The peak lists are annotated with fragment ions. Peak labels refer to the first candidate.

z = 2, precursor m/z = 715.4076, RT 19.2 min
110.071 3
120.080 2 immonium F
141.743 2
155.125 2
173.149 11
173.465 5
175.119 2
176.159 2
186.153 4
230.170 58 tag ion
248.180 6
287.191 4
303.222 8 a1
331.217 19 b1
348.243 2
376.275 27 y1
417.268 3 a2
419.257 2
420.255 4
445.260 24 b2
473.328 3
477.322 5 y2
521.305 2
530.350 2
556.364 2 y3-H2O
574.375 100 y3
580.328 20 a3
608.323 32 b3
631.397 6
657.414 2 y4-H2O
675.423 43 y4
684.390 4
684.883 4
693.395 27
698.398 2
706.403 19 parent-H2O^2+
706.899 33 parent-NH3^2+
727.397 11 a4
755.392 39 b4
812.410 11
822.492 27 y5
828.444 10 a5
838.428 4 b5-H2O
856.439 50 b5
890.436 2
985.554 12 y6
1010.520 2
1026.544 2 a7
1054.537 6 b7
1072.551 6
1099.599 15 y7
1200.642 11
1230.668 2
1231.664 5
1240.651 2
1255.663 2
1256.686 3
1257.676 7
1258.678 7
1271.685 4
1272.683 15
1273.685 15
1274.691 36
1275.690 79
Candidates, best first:
1) [TMT6plex]-TNYFTPTK[TMT6plex], 99%
Calculated monoisotopic mass: 1428.8019 Da
Precursor mass error: -0.8 ppm
Intensity explained: 65%
Bond coverage: 7 of 7
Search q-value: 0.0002
Organism: Chaetomium thermophilum
Measured neutral mass: 1428.801 Da
Stretches of unproven order: none

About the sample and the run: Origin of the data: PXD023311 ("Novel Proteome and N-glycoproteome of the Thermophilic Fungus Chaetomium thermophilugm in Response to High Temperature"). The sample comes from Thermochaetoides thermophila. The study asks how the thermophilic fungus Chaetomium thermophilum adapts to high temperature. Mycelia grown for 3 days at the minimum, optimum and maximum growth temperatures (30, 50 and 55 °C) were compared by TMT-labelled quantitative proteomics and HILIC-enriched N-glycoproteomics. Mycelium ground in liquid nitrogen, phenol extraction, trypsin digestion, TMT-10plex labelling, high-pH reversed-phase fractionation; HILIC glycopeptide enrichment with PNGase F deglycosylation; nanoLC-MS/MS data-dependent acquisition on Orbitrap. Sample conditions: strain: CGMCC 3.17990; material: mycelium; medium: CCM medium; time: 3 days growth; temperature: 30, 50 and 55 °C mixed in one TMT set; fraction: 3. Proteolysis was carried out with trypsin. Recorded with HCD fragmentation (instrument: Q Exactive Plus).